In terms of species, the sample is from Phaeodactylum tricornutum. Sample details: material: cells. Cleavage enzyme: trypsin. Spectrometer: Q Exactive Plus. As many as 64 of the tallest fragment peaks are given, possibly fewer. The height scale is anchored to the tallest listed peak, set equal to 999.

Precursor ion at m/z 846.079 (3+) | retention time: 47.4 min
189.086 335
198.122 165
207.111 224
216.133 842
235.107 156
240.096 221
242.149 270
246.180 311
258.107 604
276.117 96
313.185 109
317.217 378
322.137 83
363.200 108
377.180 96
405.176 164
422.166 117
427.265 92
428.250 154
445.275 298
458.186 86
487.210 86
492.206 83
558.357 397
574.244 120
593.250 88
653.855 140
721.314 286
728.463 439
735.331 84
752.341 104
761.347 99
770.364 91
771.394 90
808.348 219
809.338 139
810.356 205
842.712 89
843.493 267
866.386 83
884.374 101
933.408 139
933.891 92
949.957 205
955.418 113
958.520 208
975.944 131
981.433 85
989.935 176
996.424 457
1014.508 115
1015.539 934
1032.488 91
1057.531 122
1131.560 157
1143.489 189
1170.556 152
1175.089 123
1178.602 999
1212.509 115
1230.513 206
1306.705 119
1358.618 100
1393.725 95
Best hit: STSFSKGDADFSKYGDDGILQAVK - 0.99
Intensity explained: 77%; Backbone bonds with an ion: 17 of 23; From protein: Iron starvation induced protein (ISIP2A, B7FYL2); Residues whose order the peaks leave open: S1-T2, S5-K6, G7-D8, A9-D10, G18-I19, V23-K24
Fragment ions:
189.086 335 b2
198.122 165 internal SK-H2O
207.111 224 internal SF-CO
216.133 842 internal SK
235.107 156 internal SF
240.096 221 ?
242.149 270 internal LQ
246.180 311 y2
258.107 604 b3-H2O
276.117 96 b3
313.185 109 internal LQA
317.217 378 y3
322.137 83 internal SFS
363.200 108 internal FSK
377.180 96 ?
405.176 164 b4-H2O
422.166 117 ?
427.265 92 y4-H2O
428.250 154 y4-NH3
445.275 298 y4
458.186 86 ?
487.210 86 ?
492.206 83 b5-H2O
558.357 397 y5
574.244 120 ?
593.250 88 ?
653.855 140 y12++
721.314 286 ?
728.463 439 y7
735.331 84 ?
752.341 104 b14-H2O++
761.347 99 b14++
770.364 91 ?
771.394 90 ?
808.348 219 ?
809.338 139 ?
810.356 205 b8
842.712 89 ?
843.493 267 y8
866.386 83 ?
884.374 101 ?
933.408 139 ?
933.891 92 ?
949.957 205 y18++
955.418 113 ?
958.520 208 y9
975.944 131 ?
981.433 85 b19-NH3++
989.935 176 b19++
996.424 457 b10
1014.508 115 ?
1015.539 934 y10
1032.488 91 ?
1057.531 122 y20++
1131.560 157 ?
1143.489 189 b11
1170.556 152 ?
1175.089 123 ?
1178.602 999 y11
1212.509 115 b12-H2O
1230.513 206 b12
1306.705 119 y12
1358.618 100 b13
1393.725 95 y13